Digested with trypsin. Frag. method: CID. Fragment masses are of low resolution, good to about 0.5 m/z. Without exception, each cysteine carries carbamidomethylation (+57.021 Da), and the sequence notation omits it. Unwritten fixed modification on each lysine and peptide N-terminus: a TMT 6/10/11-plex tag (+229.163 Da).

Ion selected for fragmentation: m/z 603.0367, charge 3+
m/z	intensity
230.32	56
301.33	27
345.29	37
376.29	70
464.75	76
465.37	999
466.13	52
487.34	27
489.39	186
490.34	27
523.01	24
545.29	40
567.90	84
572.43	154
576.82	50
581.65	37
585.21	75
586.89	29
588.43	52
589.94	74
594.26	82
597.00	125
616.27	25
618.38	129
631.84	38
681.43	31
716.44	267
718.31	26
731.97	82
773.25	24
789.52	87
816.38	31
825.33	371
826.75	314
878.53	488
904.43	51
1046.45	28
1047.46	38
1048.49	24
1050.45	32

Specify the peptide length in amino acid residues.
Number of residues: 10.

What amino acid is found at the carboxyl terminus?
Lysine, i.e. K.

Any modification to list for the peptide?
No, there is none to report.

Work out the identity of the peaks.
m/z 376.29: y1
m/z 572.43: y3
m/z 465.37: y4^2
m/z 523.01: y5^2
m/z 631.84: y7^2
m/z 681.43: y8^2
m/z 731.97: y9^2
m/z 345.29: b1
m/z 545.29: b3
m/z 616.27: b4
m/z 878.53: b6
m/z 618.38: b7^2
m/z 716.44: b9^2

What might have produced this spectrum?
DTVAFDKPVK [99%]